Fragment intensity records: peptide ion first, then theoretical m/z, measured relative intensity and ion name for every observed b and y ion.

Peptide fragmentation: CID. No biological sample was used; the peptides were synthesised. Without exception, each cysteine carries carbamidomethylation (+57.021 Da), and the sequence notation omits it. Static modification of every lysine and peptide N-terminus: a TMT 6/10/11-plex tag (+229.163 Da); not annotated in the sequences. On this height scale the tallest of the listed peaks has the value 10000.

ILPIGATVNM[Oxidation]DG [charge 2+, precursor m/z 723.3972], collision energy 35
• 338.102(658) [y3]
• 343.254(2370) [b1]
• 452.145(6054) [y4]
• 456.338(9081) [b2]
• 551.213(1711) [y5]
• 553.391(263) [b3]
• 652.261(7237) [y6]
• 666.475(8162) [b4]
• 780.319(4213) [y8]
• 794.534(8027) [b6]
• 893.403(132) [y9]
• 895.581(2370) [b7]
• 990.456(7108) [y10]
• 994.650(10000) [b8]
• 1103.540(1579) [y11]
• 1108.693(527) [b9]

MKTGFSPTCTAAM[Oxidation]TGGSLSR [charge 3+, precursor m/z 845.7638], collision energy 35
• 512.307(3999) [b5(2+)]
• 555.823(10000) [b6(2+)]
• 576.310(3999) [y6]
• 654.873(3999) [b8(2+)]
• 677.358(6001) [y7]
• 713.327(3999) [y14(2+)]
• 734.888(3999) [b9(2+)]
• 756.843(2000) [y15(2+)]
• 785.412(10000) [b10(2+)]
• 819.516(3999) [b3]
• 830.377(2000) [y16(2+)]
• 856.449(3999) [b12(2+)]
• 895.430(3999) [y9]
• 929.967(2000) [b13(2+)]
• 966.467(3999) [y10]
• 980.491(2000) [b14(2+)]
• 1023.606(2000) [b5]
• 1067.515(2000) [y11]
• 1081.028(2000) [b17(2+)]
• 1110.638(3999) [b6]
• 1181.086(3999) [b19(2+)]

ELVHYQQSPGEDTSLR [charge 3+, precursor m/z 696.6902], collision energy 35
• 354.716(3899) [b4(2+)]
• 359.213(300) [b1]
• 375.235(200) [y3]
• 436.247(2000) [b5(2+)]
• 437.717(1100) [y8(2+)]
• 472.297(1200) [b2]
• 476.283(3201) [y4]
• 481.233(200) [y9(2+)]
• 500.277(5298) [b6(2+)]
• 545.262(100) [y10(2+)]
• 564.306(6201) [b7(2+)]
• 571.365(4399) [b3]
• 591.310(1300) [y5]
• 607.822(5498) [b8(2+)]
• 609.291(600) [y11(2+)]
• 656.348(300) [b9(2+)]
• 684.859(1300) [b10(2+)]
• 708.424(4399) [b4]
• 720.352(300) [y6]
• 749.380(800) [b11(2+)]
• 759.353(700) [y13(2+)]
• 777.374(900) [y7]
• 806.894(1899) [b12(2+)]
• 808.887(300) [y14(2+)]
• 857.418(300) [b13(2+)]
• 865.429(100) [y15(2+)]
• 871.488(1700) [b5]
• 874.427(10000) [y8]
• 900.934(200) [b14(2+)]
• 957.476(400) [b15(2+)]
• 961.458(4600) [y9]
• 999.546(600) [b6]
• 1089.517(2000) [y10]
• 1127.605(200) [b7]
• 1214.637(300) [b8]
• 1217.576(800) [y11]
• 1380.639(300) [y12]